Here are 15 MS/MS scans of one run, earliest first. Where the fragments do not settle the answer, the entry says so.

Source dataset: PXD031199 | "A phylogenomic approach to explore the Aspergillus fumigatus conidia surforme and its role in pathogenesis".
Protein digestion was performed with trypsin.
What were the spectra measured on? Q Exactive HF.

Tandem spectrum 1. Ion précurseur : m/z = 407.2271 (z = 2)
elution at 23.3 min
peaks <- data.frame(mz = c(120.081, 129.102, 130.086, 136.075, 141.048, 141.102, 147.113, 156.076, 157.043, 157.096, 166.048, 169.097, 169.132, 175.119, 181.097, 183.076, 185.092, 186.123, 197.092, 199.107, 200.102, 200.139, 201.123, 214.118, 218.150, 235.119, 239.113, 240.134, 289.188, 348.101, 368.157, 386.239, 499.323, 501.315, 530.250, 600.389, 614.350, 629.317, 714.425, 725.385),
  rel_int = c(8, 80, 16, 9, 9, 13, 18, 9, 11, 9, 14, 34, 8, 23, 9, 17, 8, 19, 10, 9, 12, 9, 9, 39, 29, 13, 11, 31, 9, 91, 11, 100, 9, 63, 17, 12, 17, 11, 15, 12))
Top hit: AQDIPAAK [99%]
Assignments:
y1-H2O	129.102
y1-NH3	130.086
y1	147.113
b2-NH3	183.076
b2	200.102
y2-H2O	200.139
y2-NH3	201.123
y2	218.150
internal-PAA	240.134
y3	289.188
y4	386.239
y5	499.323
y6	614.350
y7-NH3	725.385

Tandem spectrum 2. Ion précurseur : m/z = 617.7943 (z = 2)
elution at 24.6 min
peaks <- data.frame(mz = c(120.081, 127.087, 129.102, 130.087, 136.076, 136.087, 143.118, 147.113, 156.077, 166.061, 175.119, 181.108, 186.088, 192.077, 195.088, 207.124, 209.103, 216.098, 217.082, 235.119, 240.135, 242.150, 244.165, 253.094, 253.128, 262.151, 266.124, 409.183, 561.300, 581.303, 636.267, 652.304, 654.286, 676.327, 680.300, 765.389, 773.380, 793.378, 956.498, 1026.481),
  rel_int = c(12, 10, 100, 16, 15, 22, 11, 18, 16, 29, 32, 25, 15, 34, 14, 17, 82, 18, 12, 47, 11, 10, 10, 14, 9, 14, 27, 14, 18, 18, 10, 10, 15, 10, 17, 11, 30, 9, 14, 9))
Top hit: AHGVDSSPHIQS [70%]
Assignments:
a2	181.108
b2	209.103
y2-H2O	216.098
y2-NH3	217.082
b3	266.124
internal-HGVD	409.183
y5	581.303
b7-H2O	636.267
b7	654.286
y10	1026.481

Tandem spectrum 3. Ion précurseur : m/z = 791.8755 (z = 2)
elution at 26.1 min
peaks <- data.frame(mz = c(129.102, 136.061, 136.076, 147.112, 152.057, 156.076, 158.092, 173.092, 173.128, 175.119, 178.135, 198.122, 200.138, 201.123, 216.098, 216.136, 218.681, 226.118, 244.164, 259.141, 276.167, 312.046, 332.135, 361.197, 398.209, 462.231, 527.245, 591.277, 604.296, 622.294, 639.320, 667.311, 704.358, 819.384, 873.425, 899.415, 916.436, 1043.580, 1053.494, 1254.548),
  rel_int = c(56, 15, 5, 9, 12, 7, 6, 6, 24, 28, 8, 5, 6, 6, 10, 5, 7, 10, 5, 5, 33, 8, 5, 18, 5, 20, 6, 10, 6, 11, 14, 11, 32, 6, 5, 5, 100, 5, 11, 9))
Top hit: LSQSNHPDIEGETR [99%]
Assignments:
y1-NH3	158.092
a2	173.128
y1	175.119
b2	201.123
internal-SQ	216.098
y2-NH3	259.141
y2	276.167
b4-H2O	398.209
y4	462.231
y9^2+	527.245
y5	591.277
a6	639.320
b6	667.311
y6	704.358
y7	819.384
y8-NH3	899.415
y8	916.436
y9	1053.494

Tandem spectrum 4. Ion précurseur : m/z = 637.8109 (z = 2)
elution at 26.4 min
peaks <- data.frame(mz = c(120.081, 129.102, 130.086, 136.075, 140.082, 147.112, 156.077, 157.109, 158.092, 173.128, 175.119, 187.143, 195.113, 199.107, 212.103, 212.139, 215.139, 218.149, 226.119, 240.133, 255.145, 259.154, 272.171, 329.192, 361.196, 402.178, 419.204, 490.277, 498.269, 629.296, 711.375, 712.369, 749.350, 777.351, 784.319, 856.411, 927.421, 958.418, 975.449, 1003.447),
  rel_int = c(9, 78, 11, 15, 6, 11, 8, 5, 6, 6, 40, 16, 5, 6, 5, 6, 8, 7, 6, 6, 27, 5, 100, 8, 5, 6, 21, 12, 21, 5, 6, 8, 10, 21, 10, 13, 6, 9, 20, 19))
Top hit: RFDQTEPEPR [80%]
Assignments:
imm. F	120.081
y1-H2O	157.109
y1-NH3	158.092
y1	175.119
y2-NH3	255.145
y2	272.171
b3-NH3	402.178
b3	419.204
y4	498.269
precursor-NH3^2+	629.296
b6	777.351
y7	856.411
a8	975.449
b8	1003.447

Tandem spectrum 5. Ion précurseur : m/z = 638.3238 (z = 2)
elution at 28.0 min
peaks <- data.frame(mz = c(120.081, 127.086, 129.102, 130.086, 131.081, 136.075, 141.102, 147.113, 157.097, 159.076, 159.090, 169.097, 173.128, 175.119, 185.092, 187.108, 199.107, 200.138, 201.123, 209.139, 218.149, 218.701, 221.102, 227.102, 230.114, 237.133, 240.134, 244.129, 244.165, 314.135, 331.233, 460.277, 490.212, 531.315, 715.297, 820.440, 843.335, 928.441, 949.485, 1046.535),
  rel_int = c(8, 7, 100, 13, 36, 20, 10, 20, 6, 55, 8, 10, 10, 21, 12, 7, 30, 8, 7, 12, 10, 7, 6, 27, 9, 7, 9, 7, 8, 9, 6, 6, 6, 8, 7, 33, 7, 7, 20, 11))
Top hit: SAAPESTTAELAK [99%]
Assignments:
y1-H2O	129.102
y1-NH3	130.086
a2	131.081
y1	147.113
b2	159.076
y2-H2O	200.138
y2-NH3	201.123
y2	218.149
b3	230.114
internal-AAP	240.134
internal-PES	314.135
y3	331.233
y4	460.277
y5	531.315
y8	820.440
y9	949.485
y10	1046.535

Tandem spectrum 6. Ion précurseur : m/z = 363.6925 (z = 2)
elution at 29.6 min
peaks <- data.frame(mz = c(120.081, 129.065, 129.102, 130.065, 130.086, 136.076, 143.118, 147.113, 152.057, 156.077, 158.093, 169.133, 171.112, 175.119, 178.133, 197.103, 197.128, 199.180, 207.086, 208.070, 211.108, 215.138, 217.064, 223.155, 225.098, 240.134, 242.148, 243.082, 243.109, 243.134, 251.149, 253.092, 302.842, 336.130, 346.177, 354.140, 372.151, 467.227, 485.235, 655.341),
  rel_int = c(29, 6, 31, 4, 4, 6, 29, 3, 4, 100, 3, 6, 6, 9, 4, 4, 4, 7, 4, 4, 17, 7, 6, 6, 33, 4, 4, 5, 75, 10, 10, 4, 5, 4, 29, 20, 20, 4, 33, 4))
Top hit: AVALHSE [90%]
Assignments:
a2	143.118
b2	171.112
b3	242.148
y3-H2O	354.140
y3	372.151
y4-H2O	467.227
y4	485.235
y6	655.341

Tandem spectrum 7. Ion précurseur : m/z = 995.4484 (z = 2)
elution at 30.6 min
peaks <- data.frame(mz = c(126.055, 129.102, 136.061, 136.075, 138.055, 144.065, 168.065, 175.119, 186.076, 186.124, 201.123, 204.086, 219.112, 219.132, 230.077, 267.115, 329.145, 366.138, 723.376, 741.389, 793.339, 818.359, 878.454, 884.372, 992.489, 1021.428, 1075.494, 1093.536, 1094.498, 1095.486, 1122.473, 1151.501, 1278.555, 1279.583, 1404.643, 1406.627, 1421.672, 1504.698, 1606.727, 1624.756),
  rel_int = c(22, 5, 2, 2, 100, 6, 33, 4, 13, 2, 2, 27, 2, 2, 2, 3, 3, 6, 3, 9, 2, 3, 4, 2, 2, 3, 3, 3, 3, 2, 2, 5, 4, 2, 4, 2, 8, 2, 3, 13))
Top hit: YMTEGAGKGPGFSGSGSQDR picked at isotope +1 [80%]
Assignments:
imm. Y	136.075
y1	175.119
a2	267.115
y8	793.339
y11	1094.498
y12	1151.501
y13	1279.583

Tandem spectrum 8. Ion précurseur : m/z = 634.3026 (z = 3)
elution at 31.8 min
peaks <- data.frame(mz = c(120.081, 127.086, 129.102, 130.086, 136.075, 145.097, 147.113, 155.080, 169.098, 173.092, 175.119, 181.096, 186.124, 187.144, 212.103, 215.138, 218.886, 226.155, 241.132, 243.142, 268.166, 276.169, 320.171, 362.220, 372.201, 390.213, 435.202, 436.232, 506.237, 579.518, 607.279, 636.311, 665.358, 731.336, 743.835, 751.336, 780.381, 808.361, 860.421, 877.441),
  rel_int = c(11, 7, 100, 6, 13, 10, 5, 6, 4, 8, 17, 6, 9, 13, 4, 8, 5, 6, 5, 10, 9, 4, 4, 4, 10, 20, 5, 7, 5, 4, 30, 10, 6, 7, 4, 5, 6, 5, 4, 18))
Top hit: ATLEQENHARDAEFNR [90%]
Assignments:
imm. F	120.081
a2	145.097
b2-H2O	155.080
b2	173.092
y1	175.119
b3-H2O	268.166
y3	436.232
y5	636.311
y12^2+	743.835
y6	751.336
y13^2+	808.361

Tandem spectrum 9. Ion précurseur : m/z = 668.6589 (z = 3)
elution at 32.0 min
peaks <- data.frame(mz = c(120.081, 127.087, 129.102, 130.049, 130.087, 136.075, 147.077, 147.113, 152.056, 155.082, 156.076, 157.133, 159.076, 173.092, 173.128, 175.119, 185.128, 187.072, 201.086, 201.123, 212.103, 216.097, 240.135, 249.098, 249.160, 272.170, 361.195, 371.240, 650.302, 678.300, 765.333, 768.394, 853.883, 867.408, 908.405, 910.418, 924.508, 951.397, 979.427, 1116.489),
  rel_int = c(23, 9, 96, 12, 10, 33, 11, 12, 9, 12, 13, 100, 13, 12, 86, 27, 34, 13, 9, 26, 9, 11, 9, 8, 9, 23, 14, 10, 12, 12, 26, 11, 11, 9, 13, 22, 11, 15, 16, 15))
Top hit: AILTRPGGGETGESTRESAD [90%]
Assignments:
a2	157.133
b2	185.128
y2-H2O	187.072
internal-PGG	212.103
internal-LTR	371.240
y6	678.300
y7	765.333
y17^2+	853.883
y18^2+	910.418
y9	951.397

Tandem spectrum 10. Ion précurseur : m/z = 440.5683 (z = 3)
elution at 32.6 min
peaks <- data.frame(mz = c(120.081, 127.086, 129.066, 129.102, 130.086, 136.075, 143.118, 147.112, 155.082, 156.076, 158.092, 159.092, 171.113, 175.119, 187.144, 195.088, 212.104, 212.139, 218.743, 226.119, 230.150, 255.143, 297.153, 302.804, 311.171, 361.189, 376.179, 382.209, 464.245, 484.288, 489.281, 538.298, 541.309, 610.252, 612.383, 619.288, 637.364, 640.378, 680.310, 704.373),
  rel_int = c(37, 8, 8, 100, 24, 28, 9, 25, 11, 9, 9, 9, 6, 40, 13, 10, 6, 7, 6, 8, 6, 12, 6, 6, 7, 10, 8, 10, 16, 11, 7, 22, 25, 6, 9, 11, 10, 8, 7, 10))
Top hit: RLVDGVTDTTSR [85%]
Assignments:
b2-NH3^2+	127.086
y1-NH3	158.092
y1	175.119
y4	464.245
b4	484.288
b5	541.309
a6	612.383
b6	640.378

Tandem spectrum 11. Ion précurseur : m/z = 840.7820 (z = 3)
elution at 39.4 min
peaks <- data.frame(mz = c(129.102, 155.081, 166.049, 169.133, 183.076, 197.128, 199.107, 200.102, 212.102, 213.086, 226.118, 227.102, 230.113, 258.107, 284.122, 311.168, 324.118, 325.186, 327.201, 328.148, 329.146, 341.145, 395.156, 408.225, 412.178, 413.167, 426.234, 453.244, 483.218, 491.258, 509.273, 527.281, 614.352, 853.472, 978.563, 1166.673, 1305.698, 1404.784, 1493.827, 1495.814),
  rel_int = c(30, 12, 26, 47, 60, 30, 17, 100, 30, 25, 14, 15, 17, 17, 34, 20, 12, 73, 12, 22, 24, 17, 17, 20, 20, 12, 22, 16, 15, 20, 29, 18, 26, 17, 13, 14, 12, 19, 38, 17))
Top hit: AQETAPVQTTPETPTKAKPNVAAVA [60%]
Assignments:
b2-NH3	183.076
b2	200.102
internal-PVQ	325.186
internal-PTK	327.201
internal-TPE	328.148
b3	329.146
b4-H2O	412.178
b4-NH3	413.167
internal-PVQT	426.234
internal-PNVAA	453.244
b5-H2O	483.218
y6-NH3	527.281
y12	1166.673
y15	1493.827

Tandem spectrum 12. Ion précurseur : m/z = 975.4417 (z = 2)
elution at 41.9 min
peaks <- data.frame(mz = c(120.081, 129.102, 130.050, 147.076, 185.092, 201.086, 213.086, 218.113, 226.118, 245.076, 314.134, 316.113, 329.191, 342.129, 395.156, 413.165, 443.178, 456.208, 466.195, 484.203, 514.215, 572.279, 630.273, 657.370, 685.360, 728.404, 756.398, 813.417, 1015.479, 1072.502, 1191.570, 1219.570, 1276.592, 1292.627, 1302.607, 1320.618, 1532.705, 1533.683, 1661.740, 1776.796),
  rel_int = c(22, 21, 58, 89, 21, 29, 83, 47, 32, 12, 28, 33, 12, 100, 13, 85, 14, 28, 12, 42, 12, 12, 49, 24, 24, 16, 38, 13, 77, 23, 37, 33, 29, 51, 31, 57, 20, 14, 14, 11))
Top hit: TARENLAGSDGFTPDEAAQ [99%]
Assignments:
imm. F	120.081
y1-NH3	130.050
y1	147.076
internal-PD-CO	185.092
y2-NH3	201.086
internal-PD	213.086
y2	218.113
internal-DE	245.076
internal-TPD	314.134
internal-DEA	316.113
b3	329.191
internal-PDE	342.129
internal-PDEA	413.165
internal-TPDE	443.178
internal-PDEAA	484.203
b5	572.279
y6	630.273
a6	657.370
b6	685.360
a7	728.404
b7	756.398
b8	813.417
b10	1015.479
b11	1072.502
a12	1191.570
b12	1219.570
a13	1292.627
b13-H2O	1302.607
b13	1320.618
b15	1532.705
b16	1661.740

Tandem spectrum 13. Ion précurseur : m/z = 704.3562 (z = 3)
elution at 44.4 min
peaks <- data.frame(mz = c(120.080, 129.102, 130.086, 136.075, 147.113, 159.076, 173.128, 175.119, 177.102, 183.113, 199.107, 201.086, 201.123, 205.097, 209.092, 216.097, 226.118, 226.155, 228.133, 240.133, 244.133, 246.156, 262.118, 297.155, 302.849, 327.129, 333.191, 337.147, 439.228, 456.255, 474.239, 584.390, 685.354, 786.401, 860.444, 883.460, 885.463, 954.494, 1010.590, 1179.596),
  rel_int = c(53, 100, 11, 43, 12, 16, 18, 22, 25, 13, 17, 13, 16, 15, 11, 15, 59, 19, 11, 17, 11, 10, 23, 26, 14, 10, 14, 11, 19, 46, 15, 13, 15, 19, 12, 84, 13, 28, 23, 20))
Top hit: GFGVSGAEVQPQAPTTQPPSR [90%]
Assignments:
imm. F	120.080
y1	175.119
a2	177.102
b2	205.097
internal-SGA	216.097
b3	262.118
internal-PQA	297.155
y4-NH3	439.228
y4	456.255
y6	685.354
y7	786.401
y8	883.460
y9	954.494
y11	1179.596

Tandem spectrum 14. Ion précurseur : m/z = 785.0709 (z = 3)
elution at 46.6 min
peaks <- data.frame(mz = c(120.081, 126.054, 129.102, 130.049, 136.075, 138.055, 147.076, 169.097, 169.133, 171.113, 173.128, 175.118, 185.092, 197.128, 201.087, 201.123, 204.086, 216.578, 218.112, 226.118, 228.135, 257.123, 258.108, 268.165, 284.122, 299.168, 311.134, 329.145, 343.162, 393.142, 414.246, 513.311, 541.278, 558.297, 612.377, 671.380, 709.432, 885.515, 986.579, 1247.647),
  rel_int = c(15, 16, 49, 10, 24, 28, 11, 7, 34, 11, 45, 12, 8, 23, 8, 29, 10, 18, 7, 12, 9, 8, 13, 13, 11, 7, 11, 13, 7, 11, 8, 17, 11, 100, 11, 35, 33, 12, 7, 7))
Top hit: TVEPIHTSAGETSGTTLLPTGAGR [90%]
Assignments:
a2	173.128
y1	175.118
b2	201.123
internal-AGE	258.108
y6-NH3	541.278
y6	558.297
y7	671.380
y9	885.515

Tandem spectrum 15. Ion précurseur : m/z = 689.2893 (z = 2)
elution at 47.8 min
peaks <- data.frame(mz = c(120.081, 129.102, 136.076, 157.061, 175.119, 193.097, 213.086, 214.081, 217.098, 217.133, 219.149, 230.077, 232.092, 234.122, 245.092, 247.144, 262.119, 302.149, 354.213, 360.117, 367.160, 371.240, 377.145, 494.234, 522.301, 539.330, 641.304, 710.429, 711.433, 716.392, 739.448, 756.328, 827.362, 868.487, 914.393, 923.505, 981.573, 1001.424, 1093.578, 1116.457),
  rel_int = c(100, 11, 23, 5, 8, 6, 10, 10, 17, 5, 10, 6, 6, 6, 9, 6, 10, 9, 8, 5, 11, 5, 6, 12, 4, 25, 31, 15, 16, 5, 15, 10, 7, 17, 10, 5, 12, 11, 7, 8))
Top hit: FNDSSADFGRDF [99%]
Assignments:
imm. F	120.081
internal-ND	230.077
a2	234.122
b2-NH3	245.092
b2	262.119
b3-NH3	360.117
b3	377.145
y4	494.234
y5	641.304
y6	756.328
y7	827.362
y8	914.393
y9	1001.424
y10	1116.457